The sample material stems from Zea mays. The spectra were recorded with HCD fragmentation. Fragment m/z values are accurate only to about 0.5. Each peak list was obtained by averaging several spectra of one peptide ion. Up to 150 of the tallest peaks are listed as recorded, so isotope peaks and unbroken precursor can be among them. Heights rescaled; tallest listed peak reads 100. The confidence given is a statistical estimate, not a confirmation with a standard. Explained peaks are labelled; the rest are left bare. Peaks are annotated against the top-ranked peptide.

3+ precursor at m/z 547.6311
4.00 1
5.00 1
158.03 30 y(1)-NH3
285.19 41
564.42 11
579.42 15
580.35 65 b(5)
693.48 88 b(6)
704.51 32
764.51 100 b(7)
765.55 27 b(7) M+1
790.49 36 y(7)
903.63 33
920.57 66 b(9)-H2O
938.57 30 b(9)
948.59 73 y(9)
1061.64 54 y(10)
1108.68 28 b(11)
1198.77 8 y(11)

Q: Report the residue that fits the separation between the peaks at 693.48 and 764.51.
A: With a residue mass of 71.04, alanine (A) matches the gap of 71.03.

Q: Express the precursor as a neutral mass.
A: Mass (neutral) 1639.871 Da, computed as (m/z − 1.00728) × 3.

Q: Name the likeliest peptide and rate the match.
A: TDILHLASSLGVQMR
Chance of being right: 0.99
Other possibilities: none close

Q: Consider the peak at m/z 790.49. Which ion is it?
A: Peak m/z 790.49 -> y(7): the last 7 residues (SLGVQMR), charge 1+.

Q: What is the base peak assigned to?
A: That's b(7) at m/z 764.51, in other words the first 7 residues (TDILHLA), charge 1+.

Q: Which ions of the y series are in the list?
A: y7, y9, y10 and y11.